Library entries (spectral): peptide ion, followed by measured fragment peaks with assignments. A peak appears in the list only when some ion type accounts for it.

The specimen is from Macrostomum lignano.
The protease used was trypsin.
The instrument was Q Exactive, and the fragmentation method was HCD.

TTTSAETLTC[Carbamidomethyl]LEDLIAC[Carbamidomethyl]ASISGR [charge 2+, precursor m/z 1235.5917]
175.119;15.5 "y1"
185.092;19.9 "b2-18"
203.102;13.1 "b2"
232.140;18.7 "y2"
286.139;19.4 "b3-18"
319.172;64.7 "y3"
373.171;15.6 "b4-18"
389.166;13.7 "TSAE internal"
432.256;16.6 "y4"
519.288;39.4 "y5"
573.251;19.8 "b6-18"
590.325;35.7 "y6"
674.297;14.6 "b7-18"
750.356;47.7 "y7"
787.381;15.2 "b8-18"
821.392;100.0 "y8"
934.475;31.6 "y9"
1047.557;18.4 "y10"
1162.586;22.1 "y11"
1291.627;28.4 "y12"
1292.630;34.9 "y12+i"
1404.706;24.6 "y13"
1405.717;27.8 "y13+i"
1665.795;26.8 "y15"
Probability: 99%